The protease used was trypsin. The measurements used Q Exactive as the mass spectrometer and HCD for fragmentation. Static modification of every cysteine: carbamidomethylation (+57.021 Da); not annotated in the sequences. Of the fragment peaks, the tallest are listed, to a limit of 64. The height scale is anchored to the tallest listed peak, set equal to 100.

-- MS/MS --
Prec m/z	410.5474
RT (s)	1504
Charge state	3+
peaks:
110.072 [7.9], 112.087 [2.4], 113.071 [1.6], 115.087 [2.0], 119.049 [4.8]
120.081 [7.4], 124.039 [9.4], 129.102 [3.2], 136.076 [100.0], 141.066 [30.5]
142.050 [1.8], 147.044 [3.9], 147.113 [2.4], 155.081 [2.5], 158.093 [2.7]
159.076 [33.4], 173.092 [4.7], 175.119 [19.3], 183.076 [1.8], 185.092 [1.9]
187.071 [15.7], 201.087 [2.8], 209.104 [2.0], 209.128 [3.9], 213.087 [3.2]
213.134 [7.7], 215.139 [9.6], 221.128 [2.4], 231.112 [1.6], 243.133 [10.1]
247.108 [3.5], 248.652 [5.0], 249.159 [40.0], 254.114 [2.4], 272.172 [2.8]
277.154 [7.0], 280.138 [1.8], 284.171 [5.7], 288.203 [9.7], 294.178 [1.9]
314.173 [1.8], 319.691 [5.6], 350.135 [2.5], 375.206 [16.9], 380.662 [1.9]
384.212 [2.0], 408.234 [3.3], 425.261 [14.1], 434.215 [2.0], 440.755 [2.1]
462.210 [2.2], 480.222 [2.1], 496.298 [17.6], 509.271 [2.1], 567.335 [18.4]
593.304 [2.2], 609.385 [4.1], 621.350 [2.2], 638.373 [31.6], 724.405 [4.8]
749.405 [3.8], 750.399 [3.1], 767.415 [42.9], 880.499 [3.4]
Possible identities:
1. GEYIEAAAHLR: 0.99
Theoretical neutral mass: 1228.6200 Da
Explained intensity: 80%
Ions assigned:
175.119  y1
288.203  y2
425.261  y3
213.134  y3²⁺
496.298  y4
248.652  y4²⁺
567.335  y5
284.171  y5²⁺
638.373  y6
319.691  y6²⁺
767.415  y7
384.212  y7²⁺
880.499  y8
440.755  y8²⁺
187.071  b2
350.135  b3
158.093  y1-NH3
408.234  y3-NH3
621.350  y6-NH3
749.405  y7-H2O
375.206  y7-H2O²⁺
159.076  a2
173.092  int EA-CO
183.076  int EA-H2O
201.087  int EA
209.104  int AH
215.139  int IE-CO
243.133  int IE
249.159  int YI-CO
277.154  int YI
280.138  int AAH
314.173  int IEA
110.072  imm(H)
112.087  imm(R-NH3)
136.076  imm(Y)